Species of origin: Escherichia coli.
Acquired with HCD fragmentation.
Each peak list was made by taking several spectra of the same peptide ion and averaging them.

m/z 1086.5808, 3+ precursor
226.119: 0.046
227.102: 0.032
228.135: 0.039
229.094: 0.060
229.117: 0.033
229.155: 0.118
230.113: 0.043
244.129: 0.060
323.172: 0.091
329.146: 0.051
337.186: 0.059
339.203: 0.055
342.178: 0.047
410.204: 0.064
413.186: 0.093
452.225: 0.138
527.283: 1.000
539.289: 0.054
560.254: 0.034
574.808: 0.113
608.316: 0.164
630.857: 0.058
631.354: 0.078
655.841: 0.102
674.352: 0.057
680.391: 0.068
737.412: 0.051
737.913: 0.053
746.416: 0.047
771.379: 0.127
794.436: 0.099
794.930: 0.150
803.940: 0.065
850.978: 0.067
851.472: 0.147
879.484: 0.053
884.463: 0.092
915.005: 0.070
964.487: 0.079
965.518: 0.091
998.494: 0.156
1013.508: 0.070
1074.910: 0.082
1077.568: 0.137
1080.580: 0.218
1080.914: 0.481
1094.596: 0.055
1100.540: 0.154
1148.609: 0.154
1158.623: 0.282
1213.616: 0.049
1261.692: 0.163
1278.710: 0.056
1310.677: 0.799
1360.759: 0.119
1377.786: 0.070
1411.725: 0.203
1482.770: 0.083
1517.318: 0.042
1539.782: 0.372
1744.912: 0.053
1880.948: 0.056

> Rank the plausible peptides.
QPLQSGDRVIALVNNLGATPLSELYGVYNR
Confidence: firm, 99%

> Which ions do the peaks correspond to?
b2 (226.119), int NL (228.135), int NN (229.094), int GAT (230.113), b3 (339.203), int NNL (342.178), y3 (452.225), b10-NH3^2 (539.289), b11-NH3^2 (574.808), y5 (608.316), b12-H2O^2 (630.857), b12-NH3^2 (631.354), y11^2 (655.841), b13-H2O^2 (680.391), b14-H2O^2 (737.412), b14-H2O^2 M+1 (737.913), b14^2 (746.416), y6 (771.379), b15-H2O^2 (794.436), b15-NH3^2 (794.930), b16-H2O^2 (850.978), b16-NH3^2 (851.472), b17-H2O^2 (879.484), y7 (884.463), b18-H2O^2 (915.005), b9-NH3 (964.487), y8 (1013.508), b10-NH3 (1077.568), p-H2O^3 (1080.580), p-NH3^3 (1080.914), b10 (1094.596), y9 (1100.540), b11-NH3 (1148.609), y10 (1213.616), b12-NH3 (1261.692), b12 (1278.710), y11 (1310.677), b13-NH3 (1360.759), b13 (1377.786), y12 (1411.725), y13 (1482.770), y14 (1539.782), y17 (1880.948)

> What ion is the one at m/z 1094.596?
m/z 1094.596 is b10: the first 10 residues (QPLQSGDRVI), charge 1+.

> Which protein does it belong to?
PEP-dependent dihydroxyacetone kinase, dihydroxyacetone-binding subunit DhaK (dhaK, P76015), residues 270 to 299.

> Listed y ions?
y3, y5, y6, y7, y8, y9, y10, y11, y12, y13, y14 and y17.